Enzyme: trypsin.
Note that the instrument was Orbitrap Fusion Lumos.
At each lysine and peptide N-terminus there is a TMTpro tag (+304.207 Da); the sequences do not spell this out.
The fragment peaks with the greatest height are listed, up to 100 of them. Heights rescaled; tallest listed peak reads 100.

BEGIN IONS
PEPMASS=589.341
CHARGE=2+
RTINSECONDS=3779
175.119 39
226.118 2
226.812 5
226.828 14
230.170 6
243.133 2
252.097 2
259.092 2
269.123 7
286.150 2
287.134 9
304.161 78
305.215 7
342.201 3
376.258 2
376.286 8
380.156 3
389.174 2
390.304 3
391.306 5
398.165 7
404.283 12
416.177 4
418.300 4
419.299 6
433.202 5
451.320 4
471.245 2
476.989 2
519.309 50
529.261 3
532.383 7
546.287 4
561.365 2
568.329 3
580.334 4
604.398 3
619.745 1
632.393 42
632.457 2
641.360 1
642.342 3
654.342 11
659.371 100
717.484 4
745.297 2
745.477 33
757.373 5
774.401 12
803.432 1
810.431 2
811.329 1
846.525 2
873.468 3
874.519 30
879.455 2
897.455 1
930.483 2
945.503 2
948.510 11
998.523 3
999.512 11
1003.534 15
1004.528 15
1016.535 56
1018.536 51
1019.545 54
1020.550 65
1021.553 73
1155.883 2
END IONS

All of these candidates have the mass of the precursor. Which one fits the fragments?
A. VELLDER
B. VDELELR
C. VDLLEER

VDLLEER, labeled C. The matched b and y ions number 5 for A, 5 for B and 11 for C.

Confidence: probable, 90%
Other candidates: VDIIEER - outside chance, 5%
Peak identities for the leading candidate:
659.371	y5
304.161	y2
519.309	b2
632.393	b3
175.119	y1
745.477	b4
874.519	b5
774.401	y6
404.283	b1
287.134	y2-NH3
376.286	a1
305.215	tag ion
433.202	y3
757.373	y6-NH3
546.287	y4
416.177	y3-NH3
717.484	a4
580.334	prec-H2O++
529.261	y4-NH3
642.342	y5-NH3
604.398	a3
342.201	int DLL
846.525	a5
259.092	int EE
243.133	int LE
286.150	y2-H2O
471.245	int DLLE
641.360	y5-H2O